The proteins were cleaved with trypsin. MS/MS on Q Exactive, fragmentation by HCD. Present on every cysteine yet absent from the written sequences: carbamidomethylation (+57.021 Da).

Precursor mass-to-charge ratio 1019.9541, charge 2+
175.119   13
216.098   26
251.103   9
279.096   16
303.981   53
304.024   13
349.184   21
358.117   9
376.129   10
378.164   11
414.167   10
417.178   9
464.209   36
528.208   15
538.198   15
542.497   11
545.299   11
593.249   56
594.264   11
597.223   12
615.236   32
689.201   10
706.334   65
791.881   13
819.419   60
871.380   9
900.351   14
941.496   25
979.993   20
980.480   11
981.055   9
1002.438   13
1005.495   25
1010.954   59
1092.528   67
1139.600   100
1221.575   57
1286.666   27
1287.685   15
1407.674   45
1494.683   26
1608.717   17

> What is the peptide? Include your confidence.
QSSQNSWESWLLEDSSR
Certainty: probable

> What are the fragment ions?
175.12 → y1
349.18 → y3
464.21 → y4
593.25 → y5
706.33 → y6
819.42 → y7
1005.50 → y8
1092.53 → y9
1221.58 → y10
1494.68 → y12
1608.72 → y13
216.10 → b2
414.17 → b4-NH3
528.21 → b5-NH3
615.24 → b6-NH3
1010.95 → precursor-H2O++
Probably co-isolated: DYVCSQFPTPEAVLEGAR (2+, m/z 1019.98): b2 279.10, b3 378.16, b4 538.20, b7 900.35, y11 1139.60, y12 1286.67